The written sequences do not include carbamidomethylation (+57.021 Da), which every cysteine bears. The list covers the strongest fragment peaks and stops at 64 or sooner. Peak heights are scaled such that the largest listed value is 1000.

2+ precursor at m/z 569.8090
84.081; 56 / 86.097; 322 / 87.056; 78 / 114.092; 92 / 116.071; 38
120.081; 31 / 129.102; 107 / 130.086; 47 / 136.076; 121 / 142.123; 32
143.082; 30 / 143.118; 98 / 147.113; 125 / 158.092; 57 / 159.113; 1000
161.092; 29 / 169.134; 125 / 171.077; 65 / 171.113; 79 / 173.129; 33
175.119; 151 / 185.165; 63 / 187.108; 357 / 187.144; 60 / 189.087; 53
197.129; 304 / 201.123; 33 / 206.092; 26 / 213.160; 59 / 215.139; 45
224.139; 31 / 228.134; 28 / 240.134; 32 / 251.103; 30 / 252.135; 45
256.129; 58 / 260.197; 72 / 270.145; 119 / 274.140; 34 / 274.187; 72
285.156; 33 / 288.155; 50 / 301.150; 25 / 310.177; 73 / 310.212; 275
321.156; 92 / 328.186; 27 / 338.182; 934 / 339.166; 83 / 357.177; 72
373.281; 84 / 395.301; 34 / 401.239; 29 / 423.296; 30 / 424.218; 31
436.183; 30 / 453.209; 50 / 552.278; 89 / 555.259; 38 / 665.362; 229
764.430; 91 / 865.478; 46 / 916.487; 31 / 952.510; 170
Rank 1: SVSTVIVDYR
Confidence in the match: near certain
Modifications: none
Chemical formula: C50H83N13O17
Precursor error: +0.4 ppm
Intensity explained: 65%
Bonds covered: 8 of 9
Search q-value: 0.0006
Protein match: Large ribosomal subunit protein uL10 (rplJ, P66048)
Protein positions: 22-31
Taxon: Staphylococcus aureus
Identified fragments: imm. L/I at 86.097, imm. Y at 136.076, y1-NH3 at 158.092, a2 at 159.113, int. ST-CO at 161.092, int. ST-H2O at 171.077, int. TV-CO at 173.129, y1 at 175.119, int. VI-CO at 185.165, b2 at 187.108, int. ST at 189.087, int. TV at 201.123, int. VI at 213.160, b3-H2O at 256.129, int. VST-H2O at 270.145, b3 at 274.140, int. VST at 288.155, y2-NH3 at 321.156, int. IVD at 328.186, y2 at 338.182, b4-H2O at 357.177, int. STVI at 401.239, y3-NH3 at 436.183, y3 at 453.209, y4 at 552.278, y5 at 665.362, y6 at 764.430, y7 at 865.478, y8 at 952.510

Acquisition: The sample analysed here came from Staphylococcus aureus. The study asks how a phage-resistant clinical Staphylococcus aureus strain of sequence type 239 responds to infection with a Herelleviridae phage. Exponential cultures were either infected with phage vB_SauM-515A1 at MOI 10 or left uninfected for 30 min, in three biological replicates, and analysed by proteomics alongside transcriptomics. Sample conditions: strain: SA191REV (sequence type 239); material: cells; medium: LB. Digestion of the proteins employed trypsin. The experiment used Q Exactive HF as its mass spectrometer.